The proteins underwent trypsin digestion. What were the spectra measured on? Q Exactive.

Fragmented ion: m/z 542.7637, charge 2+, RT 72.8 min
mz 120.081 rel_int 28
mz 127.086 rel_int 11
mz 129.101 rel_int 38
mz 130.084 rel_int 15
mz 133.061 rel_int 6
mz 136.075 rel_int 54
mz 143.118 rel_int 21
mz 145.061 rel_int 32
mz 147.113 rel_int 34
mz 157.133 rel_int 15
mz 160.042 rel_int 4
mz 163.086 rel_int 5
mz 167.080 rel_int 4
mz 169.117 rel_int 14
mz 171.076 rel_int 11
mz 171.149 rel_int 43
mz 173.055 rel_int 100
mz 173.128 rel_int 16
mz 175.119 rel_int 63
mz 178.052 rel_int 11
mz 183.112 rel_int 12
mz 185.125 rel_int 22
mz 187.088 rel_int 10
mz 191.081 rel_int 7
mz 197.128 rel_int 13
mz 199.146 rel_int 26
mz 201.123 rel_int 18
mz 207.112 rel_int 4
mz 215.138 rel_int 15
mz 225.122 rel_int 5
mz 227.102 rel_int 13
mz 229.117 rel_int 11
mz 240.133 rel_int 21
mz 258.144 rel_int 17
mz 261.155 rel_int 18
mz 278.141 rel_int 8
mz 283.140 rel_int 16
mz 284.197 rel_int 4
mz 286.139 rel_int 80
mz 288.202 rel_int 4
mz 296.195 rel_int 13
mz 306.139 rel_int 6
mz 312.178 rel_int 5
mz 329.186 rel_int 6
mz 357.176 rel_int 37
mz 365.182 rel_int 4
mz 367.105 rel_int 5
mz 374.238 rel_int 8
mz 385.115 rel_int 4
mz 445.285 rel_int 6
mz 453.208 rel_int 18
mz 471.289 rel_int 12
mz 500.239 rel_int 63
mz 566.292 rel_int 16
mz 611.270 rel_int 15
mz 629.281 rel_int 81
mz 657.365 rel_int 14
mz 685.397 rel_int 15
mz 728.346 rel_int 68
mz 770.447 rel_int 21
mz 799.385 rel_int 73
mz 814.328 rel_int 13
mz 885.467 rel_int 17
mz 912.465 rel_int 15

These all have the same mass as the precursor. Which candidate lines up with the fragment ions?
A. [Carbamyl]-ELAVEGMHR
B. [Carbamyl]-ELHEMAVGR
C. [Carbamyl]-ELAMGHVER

Choice A ([Carbamyl]-ELAVEGMHR). Series b and y, matched ions: 10 for A, 5 for B and 7 for C.

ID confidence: 90%
Interpreted peaks: 145.061 = a1, 173.055 = b1, 175.119 = y1, 201.123 = int(VE-CO), 229.117 = int(VE), 258.144 = a2, 284.197 = int(LAV), 286.139 = b2, 306.139 = y5-H2O 2+, 312.178 = y2, 357.176 = b3, 500.239 = y4, 611.270 = y5-H2O, 629.281 = y5, 728.346 = y6, 799.385 = y7, 912.465 = y8